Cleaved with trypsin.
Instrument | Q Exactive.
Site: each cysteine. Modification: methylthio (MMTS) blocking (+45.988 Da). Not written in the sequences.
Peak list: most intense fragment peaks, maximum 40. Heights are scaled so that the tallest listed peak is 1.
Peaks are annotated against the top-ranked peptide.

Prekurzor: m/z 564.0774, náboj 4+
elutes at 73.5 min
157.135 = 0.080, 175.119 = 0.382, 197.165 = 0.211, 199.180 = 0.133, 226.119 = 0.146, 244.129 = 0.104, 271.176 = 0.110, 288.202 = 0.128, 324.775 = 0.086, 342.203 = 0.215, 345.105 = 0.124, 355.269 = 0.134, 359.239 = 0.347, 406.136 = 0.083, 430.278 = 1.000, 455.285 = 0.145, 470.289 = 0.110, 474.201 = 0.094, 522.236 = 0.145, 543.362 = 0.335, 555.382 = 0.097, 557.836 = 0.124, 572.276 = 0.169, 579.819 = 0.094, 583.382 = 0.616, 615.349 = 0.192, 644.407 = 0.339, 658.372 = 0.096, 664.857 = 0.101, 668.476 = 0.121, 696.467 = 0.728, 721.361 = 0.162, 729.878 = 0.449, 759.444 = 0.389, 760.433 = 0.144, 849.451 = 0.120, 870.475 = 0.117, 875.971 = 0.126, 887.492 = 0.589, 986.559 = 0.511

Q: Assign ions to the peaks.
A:
175.119	y1+
288.202	y2+
359.239	y3+
430.278	y4+
543.362	y5+
644.407	y6+
759.444	y7+
887.492	y8+
986.559	y9+
557.836	y10++
615.349	y11++
729.878	y13++
355.269	b3+
583.382	b5+
696.467	b6+
455.285	b8++
271.176	y2-NH3+
870.475	y8-NH3+
721.361	y13-NH3++
555.382	a5+
244.129	int. DK
342.203	int. LID
345.105	int. NDD

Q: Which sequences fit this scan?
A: KILIDLVNDDKVQDTLAALR (confidence 99%)

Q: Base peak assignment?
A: m/z 430.278 is identified as y4+, representing the last 4 residues (AALR), charge 1+.

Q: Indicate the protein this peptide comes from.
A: Uncharacterized protein LOC103508016 (LOC103508016, A0A1S3CZ45), residues 68 to 87.

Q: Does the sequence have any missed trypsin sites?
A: The missed-cleavage count is 2, with no cut after K1 and K11.

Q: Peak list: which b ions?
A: b3, b5, b6 and b8.